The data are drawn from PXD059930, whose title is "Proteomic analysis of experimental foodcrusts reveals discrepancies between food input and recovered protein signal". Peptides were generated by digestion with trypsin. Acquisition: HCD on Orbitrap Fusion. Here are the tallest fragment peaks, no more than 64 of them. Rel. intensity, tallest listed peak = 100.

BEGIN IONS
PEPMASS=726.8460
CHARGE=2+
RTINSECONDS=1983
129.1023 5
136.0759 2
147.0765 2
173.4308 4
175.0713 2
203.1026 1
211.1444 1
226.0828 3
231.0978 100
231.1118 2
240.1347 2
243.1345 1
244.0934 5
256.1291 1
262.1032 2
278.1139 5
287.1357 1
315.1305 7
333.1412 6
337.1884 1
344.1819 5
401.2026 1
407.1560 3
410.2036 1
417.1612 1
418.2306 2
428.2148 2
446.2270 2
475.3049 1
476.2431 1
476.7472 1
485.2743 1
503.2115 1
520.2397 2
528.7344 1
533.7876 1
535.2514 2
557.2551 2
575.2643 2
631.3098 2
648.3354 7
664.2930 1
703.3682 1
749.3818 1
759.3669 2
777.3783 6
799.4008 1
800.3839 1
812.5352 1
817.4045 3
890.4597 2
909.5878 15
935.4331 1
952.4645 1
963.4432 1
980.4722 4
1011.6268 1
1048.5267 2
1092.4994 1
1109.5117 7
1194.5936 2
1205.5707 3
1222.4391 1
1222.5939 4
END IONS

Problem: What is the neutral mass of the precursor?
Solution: The m/z less the proton mass (1.00728), all multiplied by 2, is 1451.677 Da.

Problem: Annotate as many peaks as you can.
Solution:
mz,ion
136.0759,immonium Y
147.0765,a(2)
175.0713,b(2)
211.1444,LP internal
231.0978,y(2)
243.1345,IE internal
244.0934,b(3)-18
262.1032,b(3)
278.1139,NY internal
315.1305,b(4)-18
333.1412,b(4)
344.1819,y(3)
401.2026,SAIE internal
407.1560,NYE internal
418.2306,a(5)
428.2148,b(5)-18
446.2270,b(5)
485.2743,IEKN internal
520.2397,NYEL internal
535.2514,EKNY internal
557.2551,b(6)-18
575.2643,b(6)
703.3682,b(7)
799.4008,b(8)-18
800.3839,b(8)-17
817.4045,b(8)
963.4432,b(9)-17
980.4722,b(9)
1109.5117,b(10)
1194.5936,a(11)
1205.5707,b(11)-17
1222.5939,b(11)

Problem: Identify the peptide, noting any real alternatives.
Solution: SSSAIEKNYELPD (99%)

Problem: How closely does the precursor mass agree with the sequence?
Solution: Calculation gives m/z 726.8463, hence an error of -0.4 ppm.

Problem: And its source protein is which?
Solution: Actin (I3PFK0, Beta vulgaris), residues 234 to 246 (other genes whose proteins hold it: 1).